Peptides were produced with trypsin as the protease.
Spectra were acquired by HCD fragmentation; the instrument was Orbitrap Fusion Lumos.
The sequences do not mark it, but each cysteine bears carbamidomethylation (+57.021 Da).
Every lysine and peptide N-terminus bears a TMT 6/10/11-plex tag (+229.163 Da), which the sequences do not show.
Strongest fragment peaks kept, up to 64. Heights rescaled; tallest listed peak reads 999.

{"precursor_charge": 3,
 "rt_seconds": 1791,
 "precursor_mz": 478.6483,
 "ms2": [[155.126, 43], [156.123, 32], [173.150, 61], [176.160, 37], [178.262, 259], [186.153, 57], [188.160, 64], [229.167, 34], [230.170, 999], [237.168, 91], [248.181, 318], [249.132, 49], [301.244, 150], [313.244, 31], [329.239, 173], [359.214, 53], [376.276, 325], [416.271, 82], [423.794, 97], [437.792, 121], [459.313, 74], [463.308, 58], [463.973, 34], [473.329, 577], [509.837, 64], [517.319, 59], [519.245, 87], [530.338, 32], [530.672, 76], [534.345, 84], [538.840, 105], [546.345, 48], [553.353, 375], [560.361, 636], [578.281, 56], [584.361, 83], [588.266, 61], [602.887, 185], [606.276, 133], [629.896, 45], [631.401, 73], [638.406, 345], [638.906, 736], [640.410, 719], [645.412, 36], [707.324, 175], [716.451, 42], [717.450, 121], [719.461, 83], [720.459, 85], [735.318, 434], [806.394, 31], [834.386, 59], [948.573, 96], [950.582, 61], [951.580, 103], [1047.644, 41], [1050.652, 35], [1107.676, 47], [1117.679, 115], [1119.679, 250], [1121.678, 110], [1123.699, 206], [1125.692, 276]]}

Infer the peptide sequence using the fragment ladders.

Precursor: m/z 478.6483; charge: 3+; neutral mass: 1432.923 Da.

y series, reading in from the C-terminus, initial value water plus a proton (19.018):
y1 376.276: +357.258 = K(+229.16)
y2 463.308: +87.032 = S
y3 560.361: +97.053 = P
From the last y ion up to MH+: 873.57 = an unassigned stretch

The b series goes from the N-terminus, and its starting value is a proton (1.007):
b1 329.239: +328.232 = V with the terminal +229.16
b2 416.271: +87.032 = S
b3 517.319: +101.048 = T

b 517.319 plus y 560.361 differs from the neutral mass plus two protons by 357.26 = K(+229.16)

Answer: the peptide is VSTKPSK, with calculated mass 1432.922 Da.

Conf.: 0.99
Identified fragments:
  230.17 cleaved tag
  301.24 a1
  329.24 b1
  376.28 y1
  416.27 b2
  437.79 b4(2+)
  459.31 y4(2+)
  463.31 y2
  509.84 y5(2+)
  517.32 b3
  546.35 internal-STK
  553.35 y6(2+)
  560.36 y3